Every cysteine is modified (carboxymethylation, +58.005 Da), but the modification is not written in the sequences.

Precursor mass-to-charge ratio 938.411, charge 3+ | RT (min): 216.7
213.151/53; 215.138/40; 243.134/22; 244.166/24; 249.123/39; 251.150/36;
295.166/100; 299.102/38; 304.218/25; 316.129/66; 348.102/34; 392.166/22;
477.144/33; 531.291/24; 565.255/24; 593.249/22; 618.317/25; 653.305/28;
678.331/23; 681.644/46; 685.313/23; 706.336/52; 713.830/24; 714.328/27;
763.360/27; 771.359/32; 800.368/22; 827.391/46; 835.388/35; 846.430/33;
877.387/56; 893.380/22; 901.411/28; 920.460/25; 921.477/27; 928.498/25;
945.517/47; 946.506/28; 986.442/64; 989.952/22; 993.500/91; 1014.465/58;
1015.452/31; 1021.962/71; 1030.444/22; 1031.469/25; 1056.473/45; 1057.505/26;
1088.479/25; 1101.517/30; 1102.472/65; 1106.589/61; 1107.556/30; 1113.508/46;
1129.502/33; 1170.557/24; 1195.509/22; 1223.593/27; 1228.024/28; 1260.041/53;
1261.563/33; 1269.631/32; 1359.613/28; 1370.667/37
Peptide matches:
* MRECISVHVGQAGVQM[Oxidation]GNACWELY 0.85
* M[Oxidation]RECISVHVGQAGVQMGNACWELY 0.15
Localization is not certain.
Intensity explained: 32%
Backbone bonds with an ion: 13 of 23
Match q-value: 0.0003
Protein: Tubulin alpha-4A chain (Tuba4a, P68368)
Protein positions: 1-24
Organism: Mus musculus
Measured neutral mass: 2812.211 Da
Specificity: one end was not made by the enzyme
Order not fixed by the main ion series: M1-V7, Q11-A12, M16-N18, L23-Y24
Peaks accounted for (best match): {"295.166": "y2", "477.144": "int(CWE)", "685.313": "b12++", "713.830": "b13++", "714.328": "b13++ isotope", "763.360": "b14++", "827.391": "b15++", "877.387": "b7", "986.442": "b18++", "1014.465": "b8", "1021.962": "b19++", "1102.472": "b20++", "1113.508": "b9", "1170.557": "b10", "1195.509": "b21++", "1260.041": "b22++"}

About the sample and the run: The study covers Callithrix jacchus and Mus musculus. Conditions of this sample: health: normal; time: adult; extract: postsynaptic density fraction. The sample was digested using trypsin. The measurements used Q Exactive HF-X as the mass spectrometer and HCD for fragmentation.